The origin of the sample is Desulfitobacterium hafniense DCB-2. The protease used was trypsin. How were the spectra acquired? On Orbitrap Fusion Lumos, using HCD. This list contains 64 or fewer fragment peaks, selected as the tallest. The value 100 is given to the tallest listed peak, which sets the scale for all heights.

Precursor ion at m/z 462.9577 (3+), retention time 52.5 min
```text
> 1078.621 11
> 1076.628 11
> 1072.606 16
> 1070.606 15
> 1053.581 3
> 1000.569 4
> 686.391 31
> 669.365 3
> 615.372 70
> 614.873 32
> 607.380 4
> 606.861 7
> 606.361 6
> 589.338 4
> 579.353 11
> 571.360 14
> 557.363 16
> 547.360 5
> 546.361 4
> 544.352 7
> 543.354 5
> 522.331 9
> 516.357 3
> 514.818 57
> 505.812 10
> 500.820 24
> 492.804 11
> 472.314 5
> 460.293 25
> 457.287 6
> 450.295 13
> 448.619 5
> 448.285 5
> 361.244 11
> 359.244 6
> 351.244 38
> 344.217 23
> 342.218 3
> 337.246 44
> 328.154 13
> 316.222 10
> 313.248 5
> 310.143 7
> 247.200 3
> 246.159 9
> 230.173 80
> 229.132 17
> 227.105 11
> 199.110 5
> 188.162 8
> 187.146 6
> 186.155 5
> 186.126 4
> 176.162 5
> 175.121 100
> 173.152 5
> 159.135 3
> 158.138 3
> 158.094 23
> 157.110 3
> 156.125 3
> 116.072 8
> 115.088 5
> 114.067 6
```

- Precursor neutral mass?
  Using (m/z − 1.00728) × 3, the mass is 1385.851 Da.

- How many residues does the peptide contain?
  Peptide length = 8 residues.

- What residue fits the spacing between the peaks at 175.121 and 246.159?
  The distance between the peaks is 71.038, which fits the residue mass of alanine (A), 71.037.

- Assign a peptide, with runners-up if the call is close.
  (tmt)-NK(tmt)PETIAR, very high

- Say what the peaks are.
  157.110 = y1-H2O, 158.094 = y1-NH3, 175.121 = y1, 199.110 = int(PE-CO), 227.105 = int(PE), 229.132 = y2-NH3, 230.173 = whole tag, 246.159 = y2, 310.143 = int(PET-H2O), 316.222 = a1, 328.154 = int(PET), 342.218 = y3-NH3, 344.217 = b1, 351.244 = b2(2+), 359.244 = y3, 457.287 = p-NH3(3+), 460.293 = y4, 505.812 = b5-H2O(2+), 514.818 = b5(2+), 522.331 = y7(2+), 571.360 = b6(2+), 589.338 = y5, 669.365 = y6-NH3, 686.391 = y6

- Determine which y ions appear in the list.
  y1, y2, y3, y4, y5, y6 and y7.

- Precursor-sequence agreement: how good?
  theoretical_mz=462.9538; error=+8.4 ppm.

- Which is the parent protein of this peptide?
  Transcriptional regulator, GntR family (Dhaf_4635, B8FXN5), residues 110 to 117.

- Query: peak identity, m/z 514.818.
  m/z 514.818 is identified as b5(2+), representing the first 5 residues (NKPET), charge 2+.